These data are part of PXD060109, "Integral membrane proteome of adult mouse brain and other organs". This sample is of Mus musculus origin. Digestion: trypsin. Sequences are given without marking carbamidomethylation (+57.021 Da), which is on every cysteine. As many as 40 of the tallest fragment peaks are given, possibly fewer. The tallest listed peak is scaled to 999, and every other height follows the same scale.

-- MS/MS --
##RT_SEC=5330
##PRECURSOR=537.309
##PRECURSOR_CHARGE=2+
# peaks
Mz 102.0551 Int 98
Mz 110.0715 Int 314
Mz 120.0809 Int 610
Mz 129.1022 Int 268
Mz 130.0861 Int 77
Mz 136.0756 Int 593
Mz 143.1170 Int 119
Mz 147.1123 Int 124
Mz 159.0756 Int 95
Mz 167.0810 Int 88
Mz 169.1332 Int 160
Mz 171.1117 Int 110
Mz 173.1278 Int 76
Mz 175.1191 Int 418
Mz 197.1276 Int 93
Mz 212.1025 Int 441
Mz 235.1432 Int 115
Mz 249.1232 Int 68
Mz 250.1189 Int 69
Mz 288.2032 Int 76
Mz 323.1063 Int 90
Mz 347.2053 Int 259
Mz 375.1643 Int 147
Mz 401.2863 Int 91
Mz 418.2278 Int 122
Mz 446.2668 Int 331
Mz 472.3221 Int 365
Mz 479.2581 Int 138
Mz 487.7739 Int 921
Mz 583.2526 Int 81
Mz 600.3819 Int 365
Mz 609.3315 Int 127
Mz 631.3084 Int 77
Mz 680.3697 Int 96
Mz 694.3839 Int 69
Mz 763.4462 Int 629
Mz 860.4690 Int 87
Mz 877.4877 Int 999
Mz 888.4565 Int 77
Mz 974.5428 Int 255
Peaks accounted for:
877.4877 y(7)
487.7739 y(8)²⁺
763.4462 y(6)
136.0756 Y immonium
212.1025 int PN
175.1191 y(1)
472.3221 y(4)
600.3819 y(5)
974.5428 y(8)
169.1332 a(2)
375.1643 int PNY
479.2581 y(8)-NH3²⁺
197.1276 b(2)
401.2863 y(3)
860.4690 y(7)-NH3
288.2032 y(2)
Leading candidate: VPNYQALLR
Confidence: 0.99
Mods: none
Molecular formula: C49H80N14O13
Monoisotopic mass: 1072.6029 Da
Explained intensity: 62%
Cleavages seen: 8 of 8
Protein match: Collagen alpha-1(VI) chain (Col6a1, Q04857)
Location: 1003-1011
Measured neutral mass: 1072.603 Da
Order taken from the database: none